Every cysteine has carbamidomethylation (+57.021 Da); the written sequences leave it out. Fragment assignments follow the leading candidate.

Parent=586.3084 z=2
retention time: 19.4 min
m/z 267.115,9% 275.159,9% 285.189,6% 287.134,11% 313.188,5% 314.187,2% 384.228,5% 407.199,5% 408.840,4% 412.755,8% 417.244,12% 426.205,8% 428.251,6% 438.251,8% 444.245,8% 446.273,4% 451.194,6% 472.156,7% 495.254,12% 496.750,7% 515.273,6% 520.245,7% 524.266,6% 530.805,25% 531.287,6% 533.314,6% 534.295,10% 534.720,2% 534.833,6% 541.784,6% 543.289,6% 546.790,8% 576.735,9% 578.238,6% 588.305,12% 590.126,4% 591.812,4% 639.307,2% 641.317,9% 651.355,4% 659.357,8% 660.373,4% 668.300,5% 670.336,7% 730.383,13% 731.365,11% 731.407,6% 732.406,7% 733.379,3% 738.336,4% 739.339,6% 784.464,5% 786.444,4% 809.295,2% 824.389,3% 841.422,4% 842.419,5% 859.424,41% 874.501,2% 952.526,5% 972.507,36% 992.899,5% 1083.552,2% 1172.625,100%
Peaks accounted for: 285.19 = a3, 287.13 = y2-NH3, 313.19 = b3, 417.24 = y3, 495.25 = b5-H2O, 531.29 = y4, 541.78 = y9-H2O²⁺, 641.32 = b6, 730.38 = y6, 738.34 = b7-NH3, 859.42 = y7, 972.51 = y8
Proposed peptide: AQLEAQNLER (confidence 0.99)
Modified residues: none
Theoretical neutral mass: 1170.5993 Da
Precursor error: +2.5 ppm
Bond coverage: 5 of 9
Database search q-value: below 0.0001
Taxon: Brucella abortus
Measured neutral mass: 1170.602 Da
Order not fixed by the main ion series: A1-Q2, A5-Q6, L8-R10

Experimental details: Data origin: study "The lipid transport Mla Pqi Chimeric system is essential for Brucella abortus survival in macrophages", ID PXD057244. Species of origin: Brucella abortus. Conditions of this sample: material: cell lysate; extract: Strep-tag affinity pull-down of MpcA (MagStrep XT beads). Enzymatic digestion was performed using trypsin. The mass spectrometer used for acquisition was timsTOF Pro.